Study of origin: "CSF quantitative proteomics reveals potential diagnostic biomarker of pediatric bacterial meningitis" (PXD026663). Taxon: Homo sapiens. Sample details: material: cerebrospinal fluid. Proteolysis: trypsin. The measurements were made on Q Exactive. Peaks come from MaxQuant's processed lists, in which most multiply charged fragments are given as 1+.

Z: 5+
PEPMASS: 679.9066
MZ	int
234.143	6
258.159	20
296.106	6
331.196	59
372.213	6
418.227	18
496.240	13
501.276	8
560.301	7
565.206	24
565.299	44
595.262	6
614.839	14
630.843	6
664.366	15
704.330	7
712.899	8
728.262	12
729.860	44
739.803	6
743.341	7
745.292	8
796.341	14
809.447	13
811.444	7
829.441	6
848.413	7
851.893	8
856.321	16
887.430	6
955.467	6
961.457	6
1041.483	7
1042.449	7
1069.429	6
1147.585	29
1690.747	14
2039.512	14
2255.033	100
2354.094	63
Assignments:
- 234.143: y2 +SK
- 331.196: y3 +P
- 418.227: y4 +S
- 565.299: y5 +F
- 664.366: y6 +V
- 955.467: y16^2+
- 2255.033: y19 +SEE
- 2354.094: y20 +V
- 565.206: b5
- 728.262: b6 +Y
- 856.321: b7 +Q
Possible peptides:
* SPC(cam)YGYQWVSEEHEEAHH(cam)TAYLVFSPSK - 0.10
* SPC(cam)YGYQWVSEEHEEAH(cam)HTAYLVFSPSK - 0.10
* SPC(cam)YGYQWVSEEH(cam)EEAHHTAYLVFSPSK - 0.10
* something unlisted - 0.70
Precursor neutral mass: 3394.497 Da